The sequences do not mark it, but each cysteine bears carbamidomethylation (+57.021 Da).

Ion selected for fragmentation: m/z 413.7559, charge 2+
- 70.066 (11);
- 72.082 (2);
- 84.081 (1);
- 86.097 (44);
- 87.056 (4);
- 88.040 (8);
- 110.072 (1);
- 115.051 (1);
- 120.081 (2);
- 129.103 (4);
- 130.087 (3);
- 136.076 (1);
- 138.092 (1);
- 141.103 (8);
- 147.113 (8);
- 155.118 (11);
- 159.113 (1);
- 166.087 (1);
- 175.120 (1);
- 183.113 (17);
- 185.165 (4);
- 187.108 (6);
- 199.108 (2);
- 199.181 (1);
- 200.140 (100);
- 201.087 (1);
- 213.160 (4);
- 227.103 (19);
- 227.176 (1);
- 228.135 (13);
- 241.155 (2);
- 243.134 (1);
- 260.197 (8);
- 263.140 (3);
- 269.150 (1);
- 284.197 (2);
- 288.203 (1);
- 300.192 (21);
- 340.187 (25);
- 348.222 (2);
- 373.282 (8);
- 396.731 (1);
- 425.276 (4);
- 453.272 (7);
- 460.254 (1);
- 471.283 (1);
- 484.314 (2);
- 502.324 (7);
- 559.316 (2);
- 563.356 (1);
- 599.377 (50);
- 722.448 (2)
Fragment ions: y1 +K (147.113); y2 +L (260.197); y3 +I (373.282); y4 +E (502.324); y5 +P (599.377); y5^2+ (300.192); b2 +NL (228.135); y1-H2O (129.103); y1-NH3 (130.087); y4-H2O (484.314); y6-NH3^2+ (348.222); a1 (87.056); a2 (200.140); internal PE-CO (199.108); internal IL-CO (199.181); internal PE (227.103); internal IL (227.176); internal EI (243.134); internal LPE (340.187); internal LPEI (453.272); imm(P) (70.066); imm(K-NH3) (84.081); imm(L/I) (86.097)
Best hit: NLPEILK
Match confidence: very strong, 99%
Chemical formula: C38H67N9O11 | Calculated mass: 825.4960 Da | Matched intensity: 79% | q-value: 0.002 | Organism: Photorhabdus laumondii | Neutral mass: 825.497 Da | Stretches of unproven order: N1-L2

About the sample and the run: Species: Photorhabdus laumondii. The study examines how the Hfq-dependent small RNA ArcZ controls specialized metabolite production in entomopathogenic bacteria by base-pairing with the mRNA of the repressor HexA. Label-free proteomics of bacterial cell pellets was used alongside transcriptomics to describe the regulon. Proteolysis: trypsin. The spectra were recorded on Q Exactive.